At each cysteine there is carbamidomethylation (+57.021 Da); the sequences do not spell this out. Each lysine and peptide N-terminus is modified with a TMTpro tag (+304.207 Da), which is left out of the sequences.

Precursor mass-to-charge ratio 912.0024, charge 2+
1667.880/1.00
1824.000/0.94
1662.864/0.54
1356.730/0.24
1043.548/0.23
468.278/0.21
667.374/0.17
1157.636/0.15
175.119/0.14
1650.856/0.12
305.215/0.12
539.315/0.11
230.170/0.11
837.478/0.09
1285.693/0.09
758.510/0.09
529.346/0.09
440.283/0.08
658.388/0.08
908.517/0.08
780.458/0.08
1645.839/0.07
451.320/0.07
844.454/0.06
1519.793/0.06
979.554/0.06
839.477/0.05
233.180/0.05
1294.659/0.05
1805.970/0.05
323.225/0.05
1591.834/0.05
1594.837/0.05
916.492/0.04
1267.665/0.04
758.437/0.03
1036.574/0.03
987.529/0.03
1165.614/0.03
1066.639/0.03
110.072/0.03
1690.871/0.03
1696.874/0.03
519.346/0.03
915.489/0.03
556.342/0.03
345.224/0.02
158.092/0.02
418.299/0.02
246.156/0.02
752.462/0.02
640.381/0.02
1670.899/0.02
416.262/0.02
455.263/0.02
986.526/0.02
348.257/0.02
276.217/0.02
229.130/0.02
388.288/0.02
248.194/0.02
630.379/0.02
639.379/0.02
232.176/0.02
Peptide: YAQLGAAGEELAVAR, probability 99%
PTMs: only the fixed ones
Calculated monoisotopic mass: 1821.9910 Da
Mass error: -0.4 ppm
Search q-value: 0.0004
Protein's organism: Python bivittatus
Observed mass: 1821.990 Da
Assignments: y1-NH3 (158.09) | y1 (175.12) | y2-NH3 (229.13) | y2 (246.16) | whole tag (305.22) | y3 (345.22) | y4 (416.26) | a1 (440.28) | b1 (468.28) | y5 (529.35) | b2 (539.32) | a3 (639.38) | y6-H2O (640.38) | y6 (658.39) | b3 (667.37) | a4 (752.46) | b4 (780.46) | b5 (837.48) | y8 (844.45) | b6 (908.52) | y9 (915.49) | b7 (979.55) | y10 (986.53) | b8 (1036.57) | y11 (1043.55) | b9 (1165.61) | y13-NH3 (1267.67) | b10 (1294.66)

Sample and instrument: The sample derives from Python bivittatus. The sample: material: heart ventricle tissue; mixed: pooled feeding timepoints (TMT multiplex). Proteins were digested with trypsin. MS instrument: Q Exactive HF-X. Multiply charged fragments may be listed at their singly charged m/z, since the data were charge-deconvoluted.